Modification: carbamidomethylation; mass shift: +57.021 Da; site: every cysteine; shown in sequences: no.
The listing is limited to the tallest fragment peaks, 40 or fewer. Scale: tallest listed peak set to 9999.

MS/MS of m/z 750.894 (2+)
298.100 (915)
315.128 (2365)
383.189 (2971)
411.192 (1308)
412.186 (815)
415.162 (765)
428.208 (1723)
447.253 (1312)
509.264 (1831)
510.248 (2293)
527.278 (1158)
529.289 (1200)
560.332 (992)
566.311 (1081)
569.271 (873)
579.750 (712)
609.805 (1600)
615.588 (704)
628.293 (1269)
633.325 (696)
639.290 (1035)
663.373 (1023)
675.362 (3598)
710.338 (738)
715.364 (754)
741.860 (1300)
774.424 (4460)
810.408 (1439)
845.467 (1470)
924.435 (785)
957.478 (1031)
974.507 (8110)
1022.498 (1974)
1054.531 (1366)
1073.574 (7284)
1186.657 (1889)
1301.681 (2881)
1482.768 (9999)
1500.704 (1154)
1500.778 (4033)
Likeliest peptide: QADIVEAVDIASAAK (99%)
Elemental formula: C64H109N17O24
Matched intensity: 60%
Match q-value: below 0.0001
Protein match: WD repeat-containing protein 46 (WDR46, Q5EA82)
Residues: 168-182
Protein's organism: Bos taurus
Precursor neutral mass: 1499.773 Da
Order not fixed by the main ion series: Q1-A2, A11-K15
Peaks accounted for: {"298.100": "b3-NH3", "315.128": "b3", "428.208": "b4", "447.253": "y5", "509.264": "b5-H2O", "510.248": "b5-NH3", "527.278": "b5", "560.332": "y6", "639.290": "b6-NH3", "675.362": "y7", "774.424": "y8", "845.467": "y9", "957.478": "y10-NH3", "974.507": "y10", "1054.531": "b10", "1073.574": "y11", "1186.657": "y12", "1301.681": "y13", "1500.778": "precursor"}

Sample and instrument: Species: Bos taurus. Embryo pools lysed, reduced, alkylated and Trypsin/LysC digested with PreOmics iST kit; one embryo-equivalent (~300 ng) on Aurora C18 nanoLC column, 120 min gradient, timsTOF Pro DDA-PASEF; spectral counting quantification. Sample conditions: strain: Holstein (donor dams); material: pooled embryos; setting: developed in vivo; time: blastocyst. Digestion was done with trypsin. For these measurements the instrument was timsTOF Pro.